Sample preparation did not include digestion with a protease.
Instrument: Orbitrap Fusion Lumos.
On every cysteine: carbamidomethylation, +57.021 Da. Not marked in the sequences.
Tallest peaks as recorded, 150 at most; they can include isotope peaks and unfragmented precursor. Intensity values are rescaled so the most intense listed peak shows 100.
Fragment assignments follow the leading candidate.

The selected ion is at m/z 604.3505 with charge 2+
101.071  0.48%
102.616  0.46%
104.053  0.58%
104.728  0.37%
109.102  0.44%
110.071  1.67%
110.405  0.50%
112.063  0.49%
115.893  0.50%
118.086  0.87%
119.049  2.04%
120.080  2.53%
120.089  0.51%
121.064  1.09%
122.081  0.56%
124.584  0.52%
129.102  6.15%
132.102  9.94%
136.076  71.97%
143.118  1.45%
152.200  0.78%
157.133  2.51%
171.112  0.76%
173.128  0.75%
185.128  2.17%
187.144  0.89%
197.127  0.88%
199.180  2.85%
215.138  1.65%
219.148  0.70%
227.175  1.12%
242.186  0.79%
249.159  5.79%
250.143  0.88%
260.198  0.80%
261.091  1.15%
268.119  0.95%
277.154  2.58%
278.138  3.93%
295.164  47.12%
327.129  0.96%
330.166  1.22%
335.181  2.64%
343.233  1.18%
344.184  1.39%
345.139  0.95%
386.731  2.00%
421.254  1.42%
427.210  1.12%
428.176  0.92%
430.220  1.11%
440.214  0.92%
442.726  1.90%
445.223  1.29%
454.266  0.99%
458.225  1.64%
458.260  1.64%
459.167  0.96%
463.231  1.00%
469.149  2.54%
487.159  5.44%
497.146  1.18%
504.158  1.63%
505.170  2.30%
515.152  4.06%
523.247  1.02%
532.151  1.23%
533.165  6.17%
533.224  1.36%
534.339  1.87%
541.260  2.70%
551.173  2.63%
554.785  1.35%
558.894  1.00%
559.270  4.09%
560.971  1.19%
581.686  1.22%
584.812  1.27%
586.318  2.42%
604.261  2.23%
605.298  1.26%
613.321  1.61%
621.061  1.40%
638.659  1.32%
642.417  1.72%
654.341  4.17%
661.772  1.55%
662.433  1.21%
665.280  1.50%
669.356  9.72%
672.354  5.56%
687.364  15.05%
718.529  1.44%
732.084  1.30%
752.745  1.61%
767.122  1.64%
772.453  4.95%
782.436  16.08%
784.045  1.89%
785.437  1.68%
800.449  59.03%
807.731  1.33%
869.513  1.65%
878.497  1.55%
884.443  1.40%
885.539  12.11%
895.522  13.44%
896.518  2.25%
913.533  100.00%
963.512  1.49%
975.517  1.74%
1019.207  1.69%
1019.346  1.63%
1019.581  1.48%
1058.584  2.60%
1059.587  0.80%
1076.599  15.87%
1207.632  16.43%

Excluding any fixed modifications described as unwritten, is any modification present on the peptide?
No modification to report.

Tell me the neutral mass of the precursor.
(m/z − 1.00728) × 2 = 1206.686 Da.

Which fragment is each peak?
- 132.102: y(1)
- 295.164: y(2)
- 242.186: b(2)
- 343.233: b(3)
- 458.260: b(4)
- 586.318: b(5)
- 687.364: b(6)
- 344.184: b(6)++
- 800.449: b(7)
- 913.533: b(8)
- 1076.599: b(9)
- 277.154: y(2)-H2O
- 669.356: b(6)-H2O
- 335.181: b(6)-H2O++
- 782.436: b(7)-H2O
- 895.522: b(8)-H2O
- 1058.584: b(9)-H2O
- 772.453: a(7)
- 885.539: a(8)
- 187.144: LT-CO internal
- 197.127: LT-H2O internal
- 199.180: LI-CO internal
- 215.138: LT internal
- 227.175: LI internal
- 327.129: TDQ-H2O internal
- 330.166: LTD internal
- 345.139: TDQ internal
- 458.225: LTDQ internal
- 101.071: immonium Q
- 136.076: immonium Y
- 896.518: b(8)-H2O iso1
- 1059.587: b(9)-H2O iso1

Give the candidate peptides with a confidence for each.
KLTDQTLIYL (confident)

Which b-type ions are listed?
b2, b3, b4, b5, b6, b7, b8 and b9.

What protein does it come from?
Lysine-specific demethylase 2A (KDM2A, Q9Y2K7, Homo sapiens), residues 1106 to 1115.

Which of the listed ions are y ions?
y1 and y2.